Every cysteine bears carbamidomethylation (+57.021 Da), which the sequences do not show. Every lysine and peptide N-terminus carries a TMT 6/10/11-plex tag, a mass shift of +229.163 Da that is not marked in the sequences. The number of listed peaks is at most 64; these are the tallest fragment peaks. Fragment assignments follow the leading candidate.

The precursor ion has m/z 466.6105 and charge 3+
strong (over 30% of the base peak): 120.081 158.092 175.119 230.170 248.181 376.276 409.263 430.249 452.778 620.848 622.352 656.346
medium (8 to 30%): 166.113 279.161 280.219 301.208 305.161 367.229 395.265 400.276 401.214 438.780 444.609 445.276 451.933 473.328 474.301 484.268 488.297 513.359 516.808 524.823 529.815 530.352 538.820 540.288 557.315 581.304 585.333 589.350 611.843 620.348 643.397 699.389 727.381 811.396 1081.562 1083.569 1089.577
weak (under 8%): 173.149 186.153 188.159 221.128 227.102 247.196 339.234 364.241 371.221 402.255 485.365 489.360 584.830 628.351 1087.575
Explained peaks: y1 175.119; y5 581.304; y7 811.396; b3^2 409.263; b4^2 452.778; b5^2 488.297; b6^2 538.820; y1-17 158.092; y2-17 305.161; b6-18^2 529.815; imm(F) 120.081; intact tag 230.170
Ranking:
1. KTESATFR (98%)
Modifications: only the fixed ones | Precursor mass error: +1.2 ppm | Matched intensity: 34% | Cleavages seen: 6 of 7 | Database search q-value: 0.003 | Taxon: Homo sapiens | Precursor neutral mass: 1396.810 Da | Residues whose order the peaks leave open: T2-E3

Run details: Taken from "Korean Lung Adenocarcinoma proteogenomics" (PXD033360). The sample material stems from Homo sapiens. Conditions of this sample: material: lung tissue; clinical group: never-smoker lung adenocarcinoma without EGFR or ALK alteration; extract: tryptic peptides, high-pH reversed-phase fraction, global proteome; fraction: 5. Protein cleavage by trypsin. MS/MS on Q Exactive, fragmentation by HCD.